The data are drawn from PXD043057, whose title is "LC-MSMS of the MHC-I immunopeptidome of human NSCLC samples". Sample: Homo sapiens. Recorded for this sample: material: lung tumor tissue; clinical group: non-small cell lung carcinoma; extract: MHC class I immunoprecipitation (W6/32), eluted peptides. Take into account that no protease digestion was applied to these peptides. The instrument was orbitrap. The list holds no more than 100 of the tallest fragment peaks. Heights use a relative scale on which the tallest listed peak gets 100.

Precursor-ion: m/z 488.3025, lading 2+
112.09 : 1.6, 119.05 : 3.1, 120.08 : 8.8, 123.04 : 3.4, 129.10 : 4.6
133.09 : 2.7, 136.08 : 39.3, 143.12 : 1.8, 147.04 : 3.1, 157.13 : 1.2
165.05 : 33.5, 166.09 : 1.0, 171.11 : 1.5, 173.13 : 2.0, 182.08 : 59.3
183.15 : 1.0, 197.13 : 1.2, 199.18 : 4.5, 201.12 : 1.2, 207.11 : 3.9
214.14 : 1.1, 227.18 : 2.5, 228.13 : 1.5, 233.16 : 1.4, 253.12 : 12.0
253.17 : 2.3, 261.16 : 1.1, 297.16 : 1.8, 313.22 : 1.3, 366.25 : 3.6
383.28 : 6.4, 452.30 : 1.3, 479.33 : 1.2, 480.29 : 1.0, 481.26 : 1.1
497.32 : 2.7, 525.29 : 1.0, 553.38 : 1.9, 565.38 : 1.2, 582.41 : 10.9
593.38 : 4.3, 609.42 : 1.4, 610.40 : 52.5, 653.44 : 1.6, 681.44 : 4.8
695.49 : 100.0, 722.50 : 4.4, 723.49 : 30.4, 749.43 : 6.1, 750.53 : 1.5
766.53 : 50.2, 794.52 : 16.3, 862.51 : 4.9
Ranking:
- ILRLGGIAY 99%
Formula: C46H78N12O11; Monoisotopic mass: 974.5913 Da; Precursor mass error: -0.9 ppm; Backbone bonds with an ion: 7 of 8; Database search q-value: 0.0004; Neutral mass: 974.590 Da; Stretches of unproven order: L4-G5
Identified fragments:
y1 182.08
y2 253.12
y7 749.43
y8 862.51
b2 227.18
b3 383.28
b5 553.38
b6 610.40
b7 723.49
b8 794.52
b3-NH3 366.25
b4-NH3 479.33
b6-NH3 593.38
a2 199.18
a6 582.41
a7 695.49
a8 766.53
internal LG-CO 143.12
internal LG 171.11
internal LGG 228.13
imm. R-NH3 112.09
imm. Y 136.08